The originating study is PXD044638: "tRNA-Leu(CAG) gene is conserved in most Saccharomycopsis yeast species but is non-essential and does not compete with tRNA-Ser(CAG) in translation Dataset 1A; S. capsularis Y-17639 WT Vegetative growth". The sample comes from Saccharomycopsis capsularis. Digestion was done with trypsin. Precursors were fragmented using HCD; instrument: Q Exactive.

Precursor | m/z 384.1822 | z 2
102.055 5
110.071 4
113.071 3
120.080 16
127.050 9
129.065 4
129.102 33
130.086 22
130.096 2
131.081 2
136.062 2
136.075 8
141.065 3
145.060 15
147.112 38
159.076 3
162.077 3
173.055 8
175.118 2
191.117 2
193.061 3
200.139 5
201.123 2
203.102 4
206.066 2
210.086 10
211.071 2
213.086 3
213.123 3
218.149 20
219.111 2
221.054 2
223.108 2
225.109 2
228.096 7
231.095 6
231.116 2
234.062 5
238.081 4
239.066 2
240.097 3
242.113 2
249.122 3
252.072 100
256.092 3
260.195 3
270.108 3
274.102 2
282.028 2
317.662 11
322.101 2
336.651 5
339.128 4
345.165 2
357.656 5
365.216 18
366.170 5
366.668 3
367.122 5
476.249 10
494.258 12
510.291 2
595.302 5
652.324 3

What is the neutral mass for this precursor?
A neutral mass of 766.350 Da follows from (m/z − 1.00728) × 2.

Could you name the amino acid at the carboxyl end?
Residue: lysine (K).

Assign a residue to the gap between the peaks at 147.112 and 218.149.
The interval measures 71.037 and matches alanine (A), residue mass 71.037.

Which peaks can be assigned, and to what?
147.11 (y1) | 218.15 (y2) | 365.22 (y3) | 494.26 (y4) | 595.30 (y5) | 652.32 (y6) | 173.06 (b2) | 274.10 (b3) | 129.10 (y1-H2O) | 130.09 (y1-NH3) | 200.14 (y2-H2O) | 201.12 (y2-NH3) | 476.25 (y4-H2O) | 317.66 (y6-H2O 2+) | 256.09 (b3-H2O) | 145.06 (a2) | 102.06 (immonium E) | 120.08 (immonium F)

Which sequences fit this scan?
DGTEFAK (confidence 99%)

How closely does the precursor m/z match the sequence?
By calculation the m/z is 384.1821, which means an error of +0.1 ppm.

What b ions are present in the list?
b2 and b3.

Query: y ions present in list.
y1, y2, y3, y4, y5 and y6.

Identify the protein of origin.
glycerol kinase (DASC09_035780, A0AAV5QQ15, Saccharomycopsis crataegensis), residues 25 to 31.